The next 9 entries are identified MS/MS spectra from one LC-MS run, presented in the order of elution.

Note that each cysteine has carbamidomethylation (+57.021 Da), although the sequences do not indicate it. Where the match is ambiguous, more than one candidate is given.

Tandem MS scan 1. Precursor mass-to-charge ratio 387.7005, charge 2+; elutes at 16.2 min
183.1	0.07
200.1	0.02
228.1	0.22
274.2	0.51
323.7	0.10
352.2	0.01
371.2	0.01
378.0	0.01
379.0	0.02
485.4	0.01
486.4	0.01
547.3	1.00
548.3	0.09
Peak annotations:
200.1: a3
228.1: b3
274.2: y4++
323.7: y5++
547.3: y4
548.3: y4 M+1
Proposed peptides:
1. AGVPM(ox)QR	0.98
PTMs: oxidation on M5 | Theoretical neutral mass: 773.3854 Da | Precursor error: +1.3 ppm | Cleavages seen: 2 of 6 | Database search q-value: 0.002

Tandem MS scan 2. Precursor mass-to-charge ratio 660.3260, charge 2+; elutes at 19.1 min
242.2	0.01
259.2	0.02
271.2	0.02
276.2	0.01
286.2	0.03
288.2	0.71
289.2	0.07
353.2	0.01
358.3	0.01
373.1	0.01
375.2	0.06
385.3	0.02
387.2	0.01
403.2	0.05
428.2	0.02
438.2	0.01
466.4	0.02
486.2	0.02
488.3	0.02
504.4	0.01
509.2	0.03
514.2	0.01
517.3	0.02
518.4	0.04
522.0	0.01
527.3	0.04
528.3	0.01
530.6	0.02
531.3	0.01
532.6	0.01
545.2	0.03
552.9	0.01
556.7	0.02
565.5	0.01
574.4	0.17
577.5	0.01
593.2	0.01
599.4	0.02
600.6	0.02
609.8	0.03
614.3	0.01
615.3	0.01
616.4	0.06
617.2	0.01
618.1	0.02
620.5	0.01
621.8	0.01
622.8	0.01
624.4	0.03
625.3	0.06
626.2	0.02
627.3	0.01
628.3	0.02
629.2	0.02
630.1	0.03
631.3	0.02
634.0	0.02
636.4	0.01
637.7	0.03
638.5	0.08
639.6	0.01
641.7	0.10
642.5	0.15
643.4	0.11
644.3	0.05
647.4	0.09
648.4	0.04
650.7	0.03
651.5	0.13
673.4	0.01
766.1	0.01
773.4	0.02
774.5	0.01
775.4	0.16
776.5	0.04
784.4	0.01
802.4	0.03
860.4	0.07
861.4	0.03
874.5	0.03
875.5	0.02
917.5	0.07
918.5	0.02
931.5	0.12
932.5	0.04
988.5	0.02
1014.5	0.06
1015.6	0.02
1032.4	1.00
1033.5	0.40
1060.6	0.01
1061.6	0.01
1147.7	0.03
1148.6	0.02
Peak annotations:
271.2: y2-NH3
288.2: y2
403.2: y3
518.4: y4
527.3: b6-H2O
528.3: b6-H2O M+1
545.2: b6
574.4: y10++
609.8: y11++
647.4: y5
648.4: y5 M+1
651.5: p-H2O++
775.4: y6
776.5: y6 M+1
802.4: b8
874.5: y7
875.5: y7 M+1
917.5: b9
918.5: b9 M+1
931.5: y8
932.5: y8 M+1
1014.5: b10-H2O
1015.6: b10-H2O M+1
1032.4: b10
1033.5: b10 M+1
Proposed peptides:
1. TASEGVKEDDIR	0.99
PTMs: none | Theoretical neutral mass: 1318.6365 Da | Precursor error: +0.7 ppm | Cleavages seen: 9 of 11 | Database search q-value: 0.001 | From protein: Ribonuclease E (rne, P71905) | Location: 502-513 | Species: Mycobacterium tuberculosis

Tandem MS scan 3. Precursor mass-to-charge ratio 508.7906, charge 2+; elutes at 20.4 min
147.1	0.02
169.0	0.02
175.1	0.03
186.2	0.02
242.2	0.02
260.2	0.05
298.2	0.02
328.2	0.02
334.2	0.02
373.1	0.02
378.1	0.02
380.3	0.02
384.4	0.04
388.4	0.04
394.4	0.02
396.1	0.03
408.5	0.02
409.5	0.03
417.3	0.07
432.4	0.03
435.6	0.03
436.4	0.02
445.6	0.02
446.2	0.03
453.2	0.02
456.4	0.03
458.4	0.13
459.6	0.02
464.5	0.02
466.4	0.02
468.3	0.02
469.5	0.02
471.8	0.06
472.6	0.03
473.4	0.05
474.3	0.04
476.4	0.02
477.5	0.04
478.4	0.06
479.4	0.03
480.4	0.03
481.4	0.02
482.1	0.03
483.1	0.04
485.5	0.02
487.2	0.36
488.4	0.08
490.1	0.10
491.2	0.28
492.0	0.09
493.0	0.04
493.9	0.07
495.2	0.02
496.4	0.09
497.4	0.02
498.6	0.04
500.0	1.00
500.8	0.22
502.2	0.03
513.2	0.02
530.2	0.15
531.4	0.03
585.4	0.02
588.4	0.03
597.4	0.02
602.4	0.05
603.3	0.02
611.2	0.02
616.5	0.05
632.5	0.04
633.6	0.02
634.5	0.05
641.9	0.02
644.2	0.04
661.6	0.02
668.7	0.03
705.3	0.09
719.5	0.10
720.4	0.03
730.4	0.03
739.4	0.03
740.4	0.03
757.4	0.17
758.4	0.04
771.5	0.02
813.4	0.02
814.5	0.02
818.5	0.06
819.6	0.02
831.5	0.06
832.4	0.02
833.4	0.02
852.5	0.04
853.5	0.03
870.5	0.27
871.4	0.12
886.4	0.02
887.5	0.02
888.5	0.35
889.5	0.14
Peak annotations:
186.2: b2
260.2: y2
487.2: y5
500.0: p-H2O++
530.2: b5
531.4: b5 M+1
602.4: y6
603.3: y6 M+1
644.2: b7
730.4: y7
739.4: b8-H2O
740.4: b8-NH3
757.4: b8
758.4: b8 M+1
831.5: y8
832.4: y8 M+1
852.5: b9-H2O
870.5: b9
888.5: y9
889.5: y9 M+1
Proposed peptides:
1. KGTQDGGLLK	0.99
PTMs: none | Theoretical neutral mass: 1015.5662 Da | Precursor error: +0.4 ppm | Cleavages seen: 8 of 9 | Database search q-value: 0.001

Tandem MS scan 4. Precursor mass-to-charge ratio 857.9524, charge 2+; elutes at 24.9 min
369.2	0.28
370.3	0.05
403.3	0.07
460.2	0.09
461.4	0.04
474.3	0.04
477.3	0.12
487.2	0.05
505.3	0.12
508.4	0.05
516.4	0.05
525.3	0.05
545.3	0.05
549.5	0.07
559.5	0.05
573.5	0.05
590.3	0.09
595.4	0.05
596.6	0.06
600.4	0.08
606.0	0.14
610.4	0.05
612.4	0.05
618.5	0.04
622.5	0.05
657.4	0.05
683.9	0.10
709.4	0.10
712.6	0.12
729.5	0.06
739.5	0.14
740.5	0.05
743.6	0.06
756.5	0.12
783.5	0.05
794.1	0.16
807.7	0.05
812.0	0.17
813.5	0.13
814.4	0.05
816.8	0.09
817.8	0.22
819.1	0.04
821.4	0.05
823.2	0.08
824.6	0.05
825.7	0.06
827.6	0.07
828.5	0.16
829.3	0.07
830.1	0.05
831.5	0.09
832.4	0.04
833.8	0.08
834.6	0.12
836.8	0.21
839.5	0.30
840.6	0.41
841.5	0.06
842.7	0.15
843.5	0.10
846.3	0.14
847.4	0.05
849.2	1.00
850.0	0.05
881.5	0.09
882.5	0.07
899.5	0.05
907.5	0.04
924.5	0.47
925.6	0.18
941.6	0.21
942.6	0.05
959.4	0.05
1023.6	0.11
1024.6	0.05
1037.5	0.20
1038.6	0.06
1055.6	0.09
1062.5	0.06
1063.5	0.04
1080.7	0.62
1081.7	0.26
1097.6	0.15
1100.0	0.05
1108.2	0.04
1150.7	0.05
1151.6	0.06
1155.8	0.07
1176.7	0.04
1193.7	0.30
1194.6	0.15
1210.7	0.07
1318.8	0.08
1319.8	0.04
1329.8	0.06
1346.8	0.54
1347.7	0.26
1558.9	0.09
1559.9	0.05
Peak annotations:
369.2: y3
370.3: y3 M+1
477.3: a6
487.2: b6-H2O
505.3: b6
508.4: y4-NH3
525.3: y4
549.5: y11++
590.3: a7
595.4: y5-NH3
600.4: b7-H2O
606.0: y12++
612.4: y5
618.5: b7
657.4: b8-H2O
683.9: y14++
712.6: y15++
739.5: y7-NH3
740.5: y7-NH3 M+1
756.5: y7
794.1: y16++
813.5: b10-H2O or y17-H2O++
831.5: b10
832.4: b10 M+1
849.2: p-H2O++
924.5: y9-NH3
925.6: y9-NH3 M+1
941.6: y9
1023.6: y10-NH3
1024.6: y10-NH3 M+1
1080.7: y11-NH3
1081.7: y11-NH3 M+1
1097.6: y11
1193.7: y12-NH3
1194.6: y12-NH3 M+1
1210.7: y12
1329.8: b15-NH3
1346.8: b15
1347.7: b15 M+1
Proposed peptides:
1. AGYGGVIGVGQGSSRPPR	0.99
PTMs: none | Theoretical neutral mass: 1713.8911 Da | Precursor error: -0.5 ppm | Cleavages seen: 11 of 17 | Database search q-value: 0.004 | From protein: Probable cytosol aminopeptidase (pepA, P9WHT3) | Location: 236-253 | Species: Mycobacterium tuberculosis

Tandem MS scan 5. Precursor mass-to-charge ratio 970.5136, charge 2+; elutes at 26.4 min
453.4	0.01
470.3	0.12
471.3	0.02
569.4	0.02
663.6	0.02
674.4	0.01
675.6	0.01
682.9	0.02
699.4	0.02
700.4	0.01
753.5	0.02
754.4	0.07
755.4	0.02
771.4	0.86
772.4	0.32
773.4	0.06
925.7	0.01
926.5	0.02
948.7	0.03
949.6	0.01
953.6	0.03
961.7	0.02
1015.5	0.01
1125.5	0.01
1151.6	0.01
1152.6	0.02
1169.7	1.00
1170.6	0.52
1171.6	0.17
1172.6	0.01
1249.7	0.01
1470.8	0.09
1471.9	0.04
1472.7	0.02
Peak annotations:
470.3: b4
471.3: b4 M+1
753.5: b7-H2O
754.4: b7-NH3
755.4: b7-NH3 M+1
771.4: b7
772.4: b7 M+1
961.7: p-H2O++
1152.6: y13-NH3
1169.7: y13
1170.6: y13 M+1
1470.8: y16
1471.9: y16 M+1
Proposed peptides:
1. RVVDVSDPGGPVTAAVSTGR	0.90
PTMs: none | Theoretical neutral mass: 1939.0123 Da | Precursor error: +0.2 ppm | Cleavages seen: 2 of 19 | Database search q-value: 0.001 | From protein: Type 1 encapsulin shell protein (enc, I6WZG6) | Location: 35-54 | Species: Mycobacterium tuberculosis

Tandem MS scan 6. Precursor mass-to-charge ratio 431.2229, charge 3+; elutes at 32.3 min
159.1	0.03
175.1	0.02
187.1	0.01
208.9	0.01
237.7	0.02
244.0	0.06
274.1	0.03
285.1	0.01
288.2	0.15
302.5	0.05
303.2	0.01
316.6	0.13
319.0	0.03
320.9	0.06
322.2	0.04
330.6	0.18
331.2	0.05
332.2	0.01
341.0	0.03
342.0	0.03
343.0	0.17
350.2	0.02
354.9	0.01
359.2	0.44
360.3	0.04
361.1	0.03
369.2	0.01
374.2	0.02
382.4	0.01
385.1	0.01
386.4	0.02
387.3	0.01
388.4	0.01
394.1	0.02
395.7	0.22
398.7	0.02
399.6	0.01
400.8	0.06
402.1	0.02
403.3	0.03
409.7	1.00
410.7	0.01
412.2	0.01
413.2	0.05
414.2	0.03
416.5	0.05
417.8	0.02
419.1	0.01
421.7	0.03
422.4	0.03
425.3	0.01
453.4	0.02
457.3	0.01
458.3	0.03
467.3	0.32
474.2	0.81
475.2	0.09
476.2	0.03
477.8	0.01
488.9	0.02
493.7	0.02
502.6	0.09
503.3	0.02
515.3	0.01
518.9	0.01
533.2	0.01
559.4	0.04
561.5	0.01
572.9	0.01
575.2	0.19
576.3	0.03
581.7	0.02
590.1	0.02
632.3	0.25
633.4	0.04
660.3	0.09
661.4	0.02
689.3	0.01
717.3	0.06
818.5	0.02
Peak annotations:
159.1: W immonium
288.2: y2
316.6: b6++
330.6: y5++
359.2: y3
360.3: y3 M+1
409.7: b7++
467.3: b8++
474.2: y4
475.2: y4 M+1
502.6: b9++
559.4: b10++
575.2: b5
576.3: b5 M+1
632.3: b6
633.4: b6 M+1
660.3: y5
661.4: y5 M+1
717.3: y6
818.5: b7
Proposed peptides:
1. GRFDVGWDALR	0.99
PTMs: none | Theoretical neutral mass: 1290.6469 Da | Precursor error: -0.0 ppm | Cleavages seen: 6 of 10 | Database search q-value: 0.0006 | From protein: Arylsulfatase AtsD (atsD, A0A2I7W4C5) | Location: 258-268 | Species: Mycobacterium tuberculosis

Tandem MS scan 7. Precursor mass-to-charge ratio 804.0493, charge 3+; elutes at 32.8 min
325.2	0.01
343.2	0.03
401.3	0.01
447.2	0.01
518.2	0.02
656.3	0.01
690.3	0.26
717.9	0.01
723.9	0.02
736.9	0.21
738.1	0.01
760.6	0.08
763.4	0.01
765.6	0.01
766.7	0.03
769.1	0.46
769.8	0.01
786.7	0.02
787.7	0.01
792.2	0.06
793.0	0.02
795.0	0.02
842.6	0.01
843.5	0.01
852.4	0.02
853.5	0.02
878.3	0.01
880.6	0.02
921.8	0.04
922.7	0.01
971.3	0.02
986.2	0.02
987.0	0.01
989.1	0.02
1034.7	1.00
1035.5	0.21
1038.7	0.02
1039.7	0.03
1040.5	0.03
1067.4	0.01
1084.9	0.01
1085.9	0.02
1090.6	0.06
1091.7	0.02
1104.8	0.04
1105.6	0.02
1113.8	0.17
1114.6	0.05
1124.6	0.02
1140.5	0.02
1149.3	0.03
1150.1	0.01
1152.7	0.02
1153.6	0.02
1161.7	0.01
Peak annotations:
343.2: b4
690.3: y17+++
723.9: y18+++
736.9: y19-H2O+++
1034.7: y17++
1113.8: y19++
1149.3: y20++
Proposed peptides:
1. IAGTPESQEYVFFVADSQHER	0.90
PTMs: none | Theoretical neutral mass: 2409.1237 Da | Precursor error: +1.0 ppm | Cleavages seen: 4 of 20 | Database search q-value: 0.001

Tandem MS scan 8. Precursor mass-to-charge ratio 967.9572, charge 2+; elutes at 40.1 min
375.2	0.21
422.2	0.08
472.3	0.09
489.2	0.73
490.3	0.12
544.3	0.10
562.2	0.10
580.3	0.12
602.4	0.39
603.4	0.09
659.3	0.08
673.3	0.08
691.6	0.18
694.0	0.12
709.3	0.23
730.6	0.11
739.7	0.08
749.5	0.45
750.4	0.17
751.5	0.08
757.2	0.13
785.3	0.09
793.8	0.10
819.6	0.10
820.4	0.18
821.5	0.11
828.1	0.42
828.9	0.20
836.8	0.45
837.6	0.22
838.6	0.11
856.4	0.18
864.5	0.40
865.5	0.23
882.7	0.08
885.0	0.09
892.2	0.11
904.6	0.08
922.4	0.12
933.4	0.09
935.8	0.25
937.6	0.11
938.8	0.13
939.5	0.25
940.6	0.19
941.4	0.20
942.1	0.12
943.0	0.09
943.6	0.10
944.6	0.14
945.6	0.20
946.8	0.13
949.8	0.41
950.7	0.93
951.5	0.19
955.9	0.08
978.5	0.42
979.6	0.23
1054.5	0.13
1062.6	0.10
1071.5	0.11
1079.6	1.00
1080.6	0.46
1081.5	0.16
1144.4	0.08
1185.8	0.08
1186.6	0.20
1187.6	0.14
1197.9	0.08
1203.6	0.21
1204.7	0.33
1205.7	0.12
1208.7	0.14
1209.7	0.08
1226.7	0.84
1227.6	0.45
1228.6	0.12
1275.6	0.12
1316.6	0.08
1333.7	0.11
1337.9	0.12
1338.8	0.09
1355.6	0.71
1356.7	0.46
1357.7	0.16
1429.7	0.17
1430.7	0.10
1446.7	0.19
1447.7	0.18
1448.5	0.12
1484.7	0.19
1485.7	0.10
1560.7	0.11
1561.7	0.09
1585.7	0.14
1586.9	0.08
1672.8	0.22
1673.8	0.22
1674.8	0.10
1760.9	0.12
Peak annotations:
375.2: y3
472.3: y4-NH3
489.2: y4
490.3: y4 M+1
562.2: b5-H2O
580.3: b5
602.4: y5
603.4: y5 M+1
709.3: b6
749.5: y6
750.4: y6 M+1
836.8: y14++
856.4: b7
864.5: y7
865.5: y7 M+1
939.5: b8-H2O
978.5: y8
979.6: y8 M+1
1054.5: b9-NH3
1062.6: y9-NH3
1071.5: b9
1079.6: y9
1080.6: y9 M+1
1186.6: b10
1187.6: b10 M+1
1226.7: y10
1227.6: y10 M+1
1316.6: b11-NH3
1333.7: b11
1355.6: y11
1356.7: y11 M+1
1429.7: b12-NH3
1430.7: b12-NH3 M+1
1446.7: b12
1447.7: b12 M+1
1484.7: y12
1485.7: y12 M+1
1560.7: b13
1561.7: b13 M+1
1585.7: y13
1586.9: y13 M+1
1672.8: y14
1673.8: y14 M+1
1760.9: b15
Proposed peptides:
1. YVSTEEFTNDFINSLR	0.99
PTMs: none | Theoretical neutral mass: 1933.9058 Da | Precursor error: -3.1 ppm | Cleavages seen: 13 of 15 | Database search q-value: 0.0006 | From protein: Chromosomal replication initiator protein DnaA (dnaA, P9WNW3) | Location: 236-251 | Species: Mycobacterium tuberculosis

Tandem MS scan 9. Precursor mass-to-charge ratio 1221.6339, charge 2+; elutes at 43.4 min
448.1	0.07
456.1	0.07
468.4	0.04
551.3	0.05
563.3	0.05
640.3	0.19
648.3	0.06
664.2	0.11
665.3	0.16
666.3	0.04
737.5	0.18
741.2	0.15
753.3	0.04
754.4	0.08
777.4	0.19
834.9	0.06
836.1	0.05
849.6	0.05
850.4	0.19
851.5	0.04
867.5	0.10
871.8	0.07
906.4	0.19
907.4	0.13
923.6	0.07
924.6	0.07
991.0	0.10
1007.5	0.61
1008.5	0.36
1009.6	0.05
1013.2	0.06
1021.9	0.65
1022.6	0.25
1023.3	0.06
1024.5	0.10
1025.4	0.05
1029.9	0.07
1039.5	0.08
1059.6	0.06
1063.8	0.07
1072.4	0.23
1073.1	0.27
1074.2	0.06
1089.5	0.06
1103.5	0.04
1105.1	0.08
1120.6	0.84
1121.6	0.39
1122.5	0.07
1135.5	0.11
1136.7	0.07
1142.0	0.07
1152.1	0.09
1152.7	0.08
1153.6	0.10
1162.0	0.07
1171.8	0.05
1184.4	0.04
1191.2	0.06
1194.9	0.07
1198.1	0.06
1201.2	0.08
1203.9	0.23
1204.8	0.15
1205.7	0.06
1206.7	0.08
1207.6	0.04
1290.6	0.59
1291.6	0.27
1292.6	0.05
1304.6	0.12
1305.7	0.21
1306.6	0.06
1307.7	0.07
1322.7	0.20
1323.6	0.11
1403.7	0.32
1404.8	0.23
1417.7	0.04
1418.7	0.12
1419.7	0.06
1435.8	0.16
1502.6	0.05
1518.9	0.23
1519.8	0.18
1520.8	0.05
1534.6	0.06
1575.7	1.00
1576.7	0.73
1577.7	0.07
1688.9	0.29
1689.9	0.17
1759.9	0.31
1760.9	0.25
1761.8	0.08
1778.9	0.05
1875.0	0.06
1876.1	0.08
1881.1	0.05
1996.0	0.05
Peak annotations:
448.1: y4
551.3: b6-NH3
563.3: y5
664.2: y6
665.3: b7-H2O
754.4: b8
777.4: y7
850.4: b9-NH3
851.5: b9-NH3 M+1
867.5: b9
906.4: y8 or b10-H2O
1007.5: y9
1008.5: y9 M+1
1021.9: y20++
1039.5: b11
1072.4: y21++
1103.5: y10-NH3
1120.6: y10
1121.6: y10 M+1
1135.5: b12-NH3
1136.7: b12-NH3 M+1
1206.7: b13-NH3
1207.6: b13-NH3 M+1
1290.6: y12
1291.6: y12 M+1
1304.6: b14-H2O
1305.7: b14-NH3
1306.6: b14-NH3 M+1
1322.7: b14
1323.6: b14 M+1
1403.7: y13
1404.8: y13 M+1
1417.7: b15-H2O
1418.7: b15-NH3
1419.7: b15-NH3 M+1
1435.8: b15
1518.9: y14 or b16-H2O
1575.7: y15
1576.7: y15 M+1
1688.9: y16
1689.9: y16 M+1
1759.9: y17
1778.9: b18
1875.0: y18
1876.1: y18 M+1
Proposed peptides:
1. QAVTPADAIGDIAVITELTDDSVK	0.99
PTMs: none | Theoretical neutral mass: 2441.2537 Da | Precursor error: -0.2 ppm | Cleavages seen: 14 of 23 | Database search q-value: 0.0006 | From protein: NAD-specific glutamate dehydrogenase (gdh, O53203) | Location: 522-545 | Species: Mycobacterium tuberculosis

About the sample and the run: Organism of origin: Mycobacterium tuberculosis variant bovis BCG. The proteomes of membrane vesicles (extracellular vesicles) from Mycobacterium bovis BCG were compared between two culture conditions: static culture in Sauton's medium, used for vaccine production, and planktonic culture in Mueller-Hinton II broth. Two samples came from each condition. The sample was digested using trypsin. Instrument | LTQ Orbitrap Velos Pro. Fragments were measured at unit resolution, so match them within 0.5 m/z.